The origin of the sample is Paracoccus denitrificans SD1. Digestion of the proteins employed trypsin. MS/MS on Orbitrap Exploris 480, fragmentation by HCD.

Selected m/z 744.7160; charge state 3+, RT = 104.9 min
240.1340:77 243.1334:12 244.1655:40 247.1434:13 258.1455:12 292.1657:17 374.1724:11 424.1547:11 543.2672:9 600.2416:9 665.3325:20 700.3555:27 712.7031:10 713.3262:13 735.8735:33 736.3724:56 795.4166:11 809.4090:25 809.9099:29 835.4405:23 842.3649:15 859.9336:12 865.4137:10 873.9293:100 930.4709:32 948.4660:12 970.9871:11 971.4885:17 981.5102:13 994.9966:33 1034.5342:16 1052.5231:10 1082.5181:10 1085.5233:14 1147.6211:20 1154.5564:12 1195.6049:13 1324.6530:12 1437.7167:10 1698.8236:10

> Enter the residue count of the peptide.
19 residues in total.

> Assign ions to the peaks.
240.1340 = internal EK-H2O, 243.1334 = internal EL, 244.1655 = y2, 258.1455 = internal EK, 292.1657 = b2, 374.1724 = internal MEL, 424.1547 = internal YME, 543.2672 = y9 2+, 665.3325 = b5, 700.3555 = b12 2+, 735.8735 = b13 2+, 736.3724 = b6, 809.4090 = b14 2+, 809.9099 = b14 2+ iso1, 835.4405 = b7, 865.4137 = b15-NH3 2+, 873.9293 = b15 2+, 930.4709 = b16 2+, 948.4660 = y8, 970.9871 = y17 2+, 971.4885 = y17 2+ iso1, 994.9966 = b17 2+, 1034.5342 = b9, 1052.5231 = y18 2+, 1085.5233 = y9, 1147.6211 = b10

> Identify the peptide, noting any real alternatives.
KYMELAVQALHDAFELEKP, probability 99%